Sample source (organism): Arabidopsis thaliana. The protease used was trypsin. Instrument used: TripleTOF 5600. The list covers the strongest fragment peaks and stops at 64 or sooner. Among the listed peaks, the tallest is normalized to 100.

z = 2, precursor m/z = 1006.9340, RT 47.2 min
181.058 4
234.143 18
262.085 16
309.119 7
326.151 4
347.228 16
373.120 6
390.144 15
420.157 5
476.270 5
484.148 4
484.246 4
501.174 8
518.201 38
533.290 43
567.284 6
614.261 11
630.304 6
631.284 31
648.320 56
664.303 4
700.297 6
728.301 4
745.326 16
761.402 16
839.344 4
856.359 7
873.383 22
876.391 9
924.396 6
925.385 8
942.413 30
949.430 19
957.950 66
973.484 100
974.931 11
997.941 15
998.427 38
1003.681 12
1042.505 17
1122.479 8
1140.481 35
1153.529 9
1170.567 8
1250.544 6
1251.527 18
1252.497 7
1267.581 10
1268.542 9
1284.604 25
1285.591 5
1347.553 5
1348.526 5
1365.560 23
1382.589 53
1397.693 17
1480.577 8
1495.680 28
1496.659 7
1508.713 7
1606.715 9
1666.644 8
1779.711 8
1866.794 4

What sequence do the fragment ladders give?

The precursor ion at m/z 1006.9340 carries charge 2+, so its neutral mass is 2011.853 Da.

Series: y; read from: C-terminus; start: water plus a proton (19.018):
y2 234.143: +215.125 = a gap that fits K + S (order open)
y3 347.228: +113.085 = L/I
y4 476.270: +129.042 = E
y5 533.290: +57.020 = G
y6 648.320: +115.030 = D
y7 761.402: +113.082 = L/I
y9 973.484: +212.082 = a gap that fits D + P (order open)
y10 1140.481: +166.997 = S(+79.97)
y11 1268.542: +128.061 = Q
y12 1382.589: +114.047 = N
y13 1495.680: +113.091 = L/I
What remains between the final y ion and the whole peptide (MH+)? 517.18 = a gap (residues unknown)

Beginning at a proton (1.007), read the b ions from the N-terminus:
b2 262.085: +261.078 = a gap that fits C(+57.02) + T, or M(+15.99) + N (order open)
b3 390.144: +128.059 = Q
b4 518.201: +128.057 = Q
b5 631.284: +113.083 = L/I
b6 745.326: +114.042 = N
b7 873.383: +128.057 = Q
b? 1365.560: +492.177 = a gap (residues unknown)
b? 1480.577: +115.017 = D
b? 1666.644: +186.067 = a gap that fits W, or A + D, or E + G (order open)
b? 1779.711: +113.067 = L/I
Remaining mass between the last b ion and MH+ - H2O: 215.14 = a gap that fits K + S (order open)

Partial sequence: [261.078]QQLNQS[Phospho][212.082]LDGEL[215.125]. Any L could be I.

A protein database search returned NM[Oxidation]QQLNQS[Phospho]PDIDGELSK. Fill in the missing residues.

261.078: NM[Oxidation], 261.078 by calculation
212.082: PD, 212.080 by calculation
215.125: SK, 215.127 by calculation
Peptide mass: 2011.856 Da (calculated).

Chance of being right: 99%
Ion assignments: 973.484: y9; 957.950: p-H3PO4^2; 648.320: y6; 1382.589: y12; 533.290: y5; 998.427: p-NH3^2; 518.201: b4; 1140.481: y10; 631.284: b5; 942.413: b8-H3PO4; 1495.680: y13; 1284.604: y12-H3PO4; 1365.560: b11; 873.383: b7; 1251.527: y11-NH3; 234.143: y2; 1042.505: y10-H3PO4; 1397.693: y13-H3PO4; 745.326: b6; 347.228: y3; 262.085: b2; 761.402: y7; 390.144: b3; 997.941: p-H2O^2; 614.261: b5-NH3; 974.931: p-CH4SO^2; 1267.581: b11-H3PO4; 1268.542: y11; 1606.715: y14-NH3; 876.391: y15^2; 1480.577: b12; 1122.479: y10-H2O; 1170.567: y11-H3PO4; 501.174: b4-NH3; 1666.644: b14; 1779.711: b15; 856.359: b7-NH3; 373.120: b3-NH3; 630.304: y6-H2O; 567.284: b5-CH4SO; 1250.544: y11-H2O; 1348.526: b11-NH3; 476.270: y4; 1347.553: b11-H2O; 728.301: b6-NH3